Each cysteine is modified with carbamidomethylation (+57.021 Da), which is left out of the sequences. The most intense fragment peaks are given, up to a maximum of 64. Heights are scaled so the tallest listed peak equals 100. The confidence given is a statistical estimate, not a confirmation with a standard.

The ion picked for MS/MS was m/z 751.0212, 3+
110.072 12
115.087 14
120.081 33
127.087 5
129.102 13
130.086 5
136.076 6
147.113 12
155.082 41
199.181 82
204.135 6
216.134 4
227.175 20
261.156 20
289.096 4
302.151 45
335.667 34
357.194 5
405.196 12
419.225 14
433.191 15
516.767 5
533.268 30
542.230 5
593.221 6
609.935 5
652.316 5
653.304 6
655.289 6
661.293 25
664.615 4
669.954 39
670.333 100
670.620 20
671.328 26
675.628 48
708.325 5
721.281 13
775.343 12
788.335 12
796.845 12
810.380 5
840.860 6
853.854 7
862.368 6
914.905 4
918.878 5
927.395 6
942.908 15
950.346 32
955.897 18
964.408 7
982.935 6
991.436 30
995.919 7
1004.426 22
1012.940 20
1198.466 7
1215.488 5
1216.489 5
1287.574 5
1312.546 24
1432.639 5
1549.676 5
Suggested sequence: IIPGFMCQ[Deamidated]GGDFTRHNGTGGK - 50%; alternatively IIPGFMCQGGDFTRHN[Deamidated]GTGGK - 40%; alternatively IIPGFMCQGGDFTR[Deamidated]HNGTGGK - 10%
Localization is not certain.
Protein match: Peptidyl-prolyl cis-trans isomerase A (PPIA, P62937)
Species: Homo sapiens
What each peak is, assuming the first:
  110.07 Imm-H
  120.08 Imm-F
  127.09 internal PG-CO
  129.10 y1-H2O
  130.09 y1-NH3
  147.11 y1
  155.08 internal PG
  199.18 a2
  204.14 y2
  227.18 b2
  261.16 y3
  302.15 internal PGF
  335.67 y7^2
  419.23 y5
  433.19 internal PGFM
  533.27 y6
  593.22 internal PGFMC
  652.32 y13^2
  653.30 y7-NH3
  670.33 y7
  675.63 y19^3
  708.33 y14-NH3^2
  788.34 y15-NH3^2
  796.85 y15^2
  853.85 y16-NH3^2
  862.37 y16^2
  927.40 y17-NH3^2
  955.90 y18-NH3^2
  964.41 y18^2
  1004.43 y19-NH3^2
  1012.94 y19^2

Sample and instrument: The sample comes from Homo sapiens. Experimental condition: material: stimulated saliva; extract: LysC and trypsin digest; method: nano-LC C18 reversed phase, Q Exactive HF, top12 DDA HCD. Proteolysis: trypsin. Peptides were fragmented with HCD.